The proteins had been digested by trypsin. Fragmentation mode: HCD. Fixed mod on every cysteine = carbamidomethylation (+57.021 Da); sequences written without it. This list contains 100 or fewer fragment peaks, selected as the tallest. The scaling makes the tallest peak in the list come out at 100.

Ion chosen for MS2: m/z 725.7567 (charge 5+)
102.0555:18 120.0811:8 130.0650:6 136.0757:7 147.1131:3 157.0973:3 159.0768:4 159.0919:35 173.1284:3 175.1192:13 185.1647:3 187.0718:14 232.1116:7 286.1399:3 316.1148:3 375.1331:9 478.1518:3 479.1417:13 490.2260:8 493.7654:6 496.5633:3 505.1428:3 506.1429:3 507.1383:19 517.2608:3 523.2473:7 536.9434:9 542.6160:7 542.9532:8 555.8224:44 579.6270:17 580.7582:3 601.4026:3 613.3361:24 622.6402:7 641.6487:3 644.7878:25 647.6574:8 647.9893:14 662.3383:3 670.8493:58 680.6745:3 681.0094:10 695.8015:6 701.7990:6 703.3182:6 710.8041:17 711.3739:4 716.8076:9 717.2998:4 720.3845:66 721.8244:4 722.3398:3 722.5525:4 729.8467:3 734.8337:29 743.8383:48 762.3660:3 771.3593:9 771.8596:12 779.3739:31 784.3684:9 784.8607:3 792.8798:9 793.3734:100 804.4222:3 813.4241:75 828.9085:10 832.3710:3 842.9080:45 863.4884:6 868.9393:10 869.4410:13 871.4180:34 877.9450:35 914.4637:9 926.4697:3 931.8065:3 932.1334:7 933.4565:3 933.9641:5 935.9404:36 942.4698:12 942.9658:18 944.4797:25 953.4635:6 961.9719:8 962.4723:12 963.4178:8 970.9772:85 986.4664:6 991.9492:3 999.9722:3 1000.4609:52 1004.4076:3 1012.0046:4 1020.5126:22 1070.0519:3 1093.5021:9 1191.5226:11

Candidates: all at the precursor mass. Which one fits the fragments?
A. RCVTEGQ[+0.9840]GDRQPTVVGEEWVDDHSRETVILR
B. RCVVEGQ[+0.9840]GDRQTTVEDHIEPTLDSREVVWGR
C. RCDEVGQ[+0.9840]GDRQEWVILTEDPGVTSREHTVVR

(A)

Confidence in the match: almost certain, 98%
Annotated peaks: 793.3734 [b14 2+]; 970.9772 [y16 2+]; 813.4241 [y13 2+]; 720.3845 [y12 2+]; 670.8493 [y11 2+]; 1000.4609 [b18 2+]; 743.8383 [b13 2+]; 842.9080 [b15 2+]; 555.8224 [y9 2+]; 935.9404 [b17 2+]; 159.0919 [Imm-W]; 877.9450 [y14 2+]; 871.4180 [b16 2+]; 734.8337 [b13-H2O 2+]; 644.7878 [b11 2+]; 613.3361 [y10 2+]; 1020.5126 [y17 2+]; 102.0555 [Imm-E]; 942.9658 [y15 2+ iso1]; 647.9893 [y16 3+ iso1]; 187.0718 [internal EG]; 869.4410 [y14-H2O 2+ iso1]; 175.1192 [y1]; 962.4723 [y16-NH3 2+]; 942.4698 [y15 2+]; 868.9393 [y14-H2O 2+]; 1093.5021 [b19 2+]; 784.3684 [b14-H2O 2+]; 961.9719 [y16-H2O 2+]; 647.6574 [y16 3+]; 542.9532 [y13 3+ iso1]; 932.1334 [y24 3+ iso1]; 542.6160 [y13 3+]; 703.3182 [b6]; 933.9641 [y15-H2O 2+ iso1]; 159.0768 [internal EG-CO]; 711.3739 [y12-H2O 2+]; 1012.0046 [y17-NH3 2+]; 784.8607 [b14-NH3 2+]; 804.4222 [y13-H2O 2+]; 1004.4076 [b9]; 286.1399 [internal VGE]; 931.8065 [y24 3+]; 1070.0519 [y18 2+]; 580.7582 [b10 2+]; 933.4565 [y15-H2O 2+]; 601.4026 [y5]; 662.3383 [y11-NH3 2+]; 157.0973 [internal VG]; 680.6745 [y17 3+]; 991.9492 [b18-NH3 2+]; 762.3660 [b20 3+]; 517.2608 [b4]; 316.1148 [internal EGQ[+0.9840]]